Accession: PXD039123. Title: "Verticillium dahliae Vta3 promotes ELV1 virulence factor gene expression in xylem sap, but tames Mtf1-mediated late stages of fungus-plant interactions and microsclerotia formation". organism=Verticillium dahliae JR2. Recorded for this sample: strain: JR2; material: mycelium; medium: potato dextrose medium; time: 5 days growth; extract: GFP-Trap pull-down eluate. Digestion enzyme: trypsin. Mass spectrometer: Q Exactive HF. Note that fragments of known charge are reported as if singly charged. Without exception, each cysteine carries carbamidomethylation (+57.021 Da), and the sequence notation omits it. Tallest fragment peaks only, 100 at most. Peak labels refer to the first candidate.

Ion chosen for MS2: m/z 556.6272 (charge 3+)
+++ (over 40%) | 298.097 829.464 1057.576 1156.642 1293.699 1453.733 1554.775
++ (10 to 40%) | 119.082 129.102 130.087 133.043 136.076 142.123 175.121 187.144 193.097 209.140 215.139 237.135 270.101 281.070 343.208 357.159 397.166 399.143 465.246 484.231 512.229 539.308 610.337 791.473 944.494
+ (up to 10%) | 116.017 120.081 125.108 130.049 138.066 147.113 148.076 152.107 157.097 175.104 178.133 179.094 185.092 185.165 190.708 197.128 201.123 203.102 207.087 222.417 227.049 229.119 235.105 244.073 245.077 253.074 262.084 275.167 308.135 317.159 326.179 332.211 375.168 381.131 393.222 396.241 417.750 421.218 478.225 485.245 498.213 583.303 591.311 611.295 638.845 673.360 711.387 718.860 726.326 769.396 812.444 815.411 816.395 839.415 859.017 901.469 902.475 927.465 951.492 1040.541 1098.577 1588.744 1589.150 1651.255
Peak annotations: y1 +R (175.12), y3 +PA (343.21), y8 (829.46), y9 +D (944.49), y10 +L (1057.58), y11 +V (1156.64), y12 +H (1293.70), y13 +C (1453.73), y14 +T (1554.78), b2 +IT (215.14), b3 +C (375.17), b4 +H (512.23), b5 +V (611.30), b7 +LD (839.42), y3-NH3 (326.18), y5-NH3 (539.31), y6-NH3 (610.34), y7-NH3 (711.39), y8-NH3 (812.44), y9-NH3 (927.47), y10-NH3 (1040.54), y12-NH3++ (638.85), y13-NH3++ (718.86), b2-H2O (197.13), b3-H2O (357.16), a2 (187.14), a4 (484.23), a5 (583.30), TT-H2O internal (185.09), LD-CO internal (201.12), TT internal (203.10), HV-CO internal (209.14), LD internal (229.12), HV internal (237.14), TC-H2O internal (244.07), TC internal (262.08), CH-CO internal (270.10), CH internal (298.10), TCH-H2O internal (381.13), CHV internal (397.17), TCH internal (399.14), HVLD internal (465.25), TCHV internal (498.21), imm(C(cam)) (133.04)
Top candidate: ITCHVLDTTAGRPAR
Estimated probability: 99%
Calculated monoisotopic mass: 1666.8573 Da
Explained intensity: 76%
Cleavages seen: 9 of 14
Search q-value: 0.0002
Source protein: 5-hydroxyisourate hydrolase (BJF96_g7031, A0A2J8CUS9)
Position in protein: 7-21
Precursor neutral mass: 1666.860 Da